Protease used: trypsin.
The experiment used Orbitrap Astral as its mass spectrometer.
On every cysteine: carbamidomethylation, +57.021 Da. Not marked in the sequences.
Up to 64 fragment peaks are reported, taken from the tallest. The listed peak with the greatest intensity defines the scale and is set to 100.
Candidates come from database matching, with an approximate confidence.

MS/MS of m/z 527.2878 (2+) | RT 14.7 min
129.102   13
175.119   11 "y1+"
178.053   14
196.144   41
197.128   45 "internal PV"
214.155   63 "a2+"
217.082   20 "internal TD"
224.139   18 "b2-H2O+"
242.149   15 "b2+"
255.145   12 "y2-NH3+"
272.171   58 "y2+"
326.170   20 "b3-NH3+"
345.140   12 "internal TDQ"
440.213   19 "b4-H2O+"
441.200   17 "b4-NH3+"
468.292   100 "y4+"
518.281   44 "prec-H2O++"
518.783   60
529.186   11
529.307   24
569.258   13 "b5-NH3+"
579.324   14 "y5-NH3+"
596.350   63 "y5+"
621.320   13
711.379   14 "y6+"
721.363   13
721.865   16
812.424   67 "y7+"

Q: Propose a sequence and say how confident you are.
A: QITDQPVPR
ID confidence: 0.99

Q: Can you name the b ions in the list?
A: b2.

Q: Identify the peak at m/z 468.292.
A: Ion y4+ is the peak at m/z 468.292: the last 4 residues (PVPR), charge 1+.

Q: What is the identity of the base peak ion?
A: The peak at m/z 468.292 belongs to y4+, i.e. the last 4 residues (PVPR), charge 1+.